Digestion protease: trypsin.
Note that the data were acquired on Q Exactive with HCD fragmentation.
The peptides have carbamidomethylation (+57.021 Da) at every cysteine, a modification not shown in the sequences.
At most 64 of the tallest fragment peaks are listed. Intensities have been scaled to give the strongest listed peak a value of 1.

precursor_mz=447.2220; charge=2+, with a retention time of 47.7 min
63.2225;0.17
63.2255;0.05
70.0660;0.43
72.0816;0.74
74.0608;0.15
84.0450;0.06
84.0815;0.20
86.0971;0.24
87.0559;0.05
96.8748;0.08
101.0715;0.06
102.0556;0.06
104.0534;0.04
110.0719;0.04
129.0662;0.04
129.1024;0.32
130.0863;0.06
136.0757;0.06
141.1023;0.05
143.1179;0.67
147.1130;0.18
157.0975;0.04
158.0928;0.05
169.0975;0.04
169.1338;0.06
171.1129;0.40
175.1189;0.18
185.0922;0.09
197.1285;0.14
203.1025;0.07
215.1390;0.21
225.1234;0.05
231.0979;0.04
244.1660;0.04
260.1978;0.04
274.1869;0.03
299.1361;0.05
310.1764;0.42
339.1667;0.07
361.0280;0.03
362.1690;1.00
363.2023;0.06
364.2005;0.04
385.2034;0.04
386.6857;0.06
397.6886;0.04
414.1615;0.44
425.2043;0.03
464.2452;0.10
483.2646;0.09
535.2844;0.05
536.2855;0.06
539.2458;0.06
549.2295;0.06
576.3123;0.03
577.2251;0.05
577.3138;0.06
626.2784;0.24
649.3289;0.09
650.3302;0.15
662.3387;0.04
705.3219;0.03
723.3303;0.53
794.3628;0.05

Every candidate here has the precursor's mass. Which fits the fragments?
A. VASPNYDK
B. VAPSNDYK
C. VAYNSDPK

VAPSNDYK, option B. The counts of b and y ions that match are 8 for A, 10 for B and 7 for C.

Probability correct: 0.99
Assignments: 70.0660 = imm(P); 72.0816 = imm(V); 84.0815 = imm(K-NH3); 87.0559 = imm(N); 129.1024 = y1-H2O; 130.0863 = y1-NH3; 136.0757 = imm(Y); 141.1023 = internal AP-CO; 143.1179 = a2; 147.1130 = y1; 157.0975 = internal PS-CO; 169.0975 = internal AP; 171.1129 = b2; 185.0922 = internal PS; 299.1361 = internal PSN; 310.1764 = y2; 362.1690 = y6 2+; 397.6886 = y7 2+; 414.1615 = internal PSND; 425.2043 = y3; 539.2458 = y4; 577.2251 = internal PSNDY; 626.2784 = y5; 705.3219 = y6-H2O; 723.3303 = y6; 794.3628 = y7